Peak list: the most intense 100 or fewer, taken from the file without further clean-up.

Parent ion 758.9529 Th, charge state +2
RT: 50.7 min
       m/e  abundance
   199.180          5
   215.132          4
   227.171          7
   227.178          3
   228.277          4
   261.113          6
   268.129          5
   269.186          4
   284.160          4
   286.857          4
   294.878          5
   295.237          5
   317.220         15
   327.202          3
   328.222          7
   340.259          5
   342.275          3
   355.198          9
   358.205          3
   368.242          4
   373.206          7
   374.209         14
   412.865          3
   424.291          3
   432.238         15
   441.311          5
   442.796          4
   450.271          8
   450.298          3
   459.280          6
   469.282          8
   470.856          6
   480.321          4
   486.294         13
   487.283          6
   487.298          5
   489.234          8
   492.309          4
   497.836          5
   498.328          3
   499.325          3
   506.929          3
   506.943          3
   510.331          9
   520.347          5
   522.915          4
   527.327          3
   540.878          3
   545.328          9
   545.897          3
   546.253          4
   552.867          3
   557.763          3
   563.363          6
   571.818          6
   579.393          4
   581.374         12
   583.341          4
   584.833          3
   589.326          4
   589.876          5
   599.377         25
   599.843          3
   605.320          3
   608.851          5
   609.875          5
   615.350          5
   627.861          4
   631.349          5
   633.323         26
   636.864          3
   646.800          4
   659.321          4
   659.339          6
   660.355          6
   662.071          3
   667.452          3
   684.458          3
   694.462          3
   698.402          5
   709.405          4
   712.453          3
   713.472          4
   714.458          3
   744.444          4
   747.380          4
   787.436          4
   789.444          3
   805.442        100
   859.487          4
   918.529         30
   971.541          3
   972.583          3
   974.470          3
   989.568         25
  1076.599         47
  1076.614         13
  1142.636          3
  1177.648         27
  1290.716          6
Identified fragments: y3+ +GIK 317.220 | y4+ +N(+0.98) 432.238 | y5+ +I 545.328 | y7+ +PY 805.442 | y8+ +L 918.529 | y9+ +A 989.568 | y10+ +S 1076.599 | y11+ +T 1177.648 | y11++ 589.326 | y12+ +I 1290.716 | b2+ +IL 227.178 | b3+ +I 340.259 | b4+ +T 441.311 | b6+ +SA 599.377 | b7+ +L 712.453 | b9+ +PY 972.583 | y12-H2O++ 636.864 | b5-H2O+ 510.331 | b6-H2O+ 581.374 | b7-H2O+ 694.462 | a2+ 199.180 | internal-LIT 328.222 | internal-ITSA 373.206 | internal-LPY 374.209 | internal-PYIN(+0.98) 489.234 | internal-PYIN(+0.98)G 546.253 | internal-PYIN(+0.98)GI 659.339
Top candidate: ILITSALPYIN(+0.98)GIK 99%
Modifications: deamidation on N11; Theoretical neutral mass: 1515.8912 Da; Species: Caulobacter vibrioides; Observed mass: 1515.891 Da; Order not shown by the fragments: P8-Y9, G12-K14

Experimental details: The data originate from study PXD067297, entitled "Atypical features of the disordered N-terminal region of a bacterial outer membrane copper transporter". The material is from Caulobacter vibrioides NA1000. Experimental condition: strain: NA1000; medium: PYE. Enzyme used for proteolysis: trypsin. Measured on timsTOF Pro.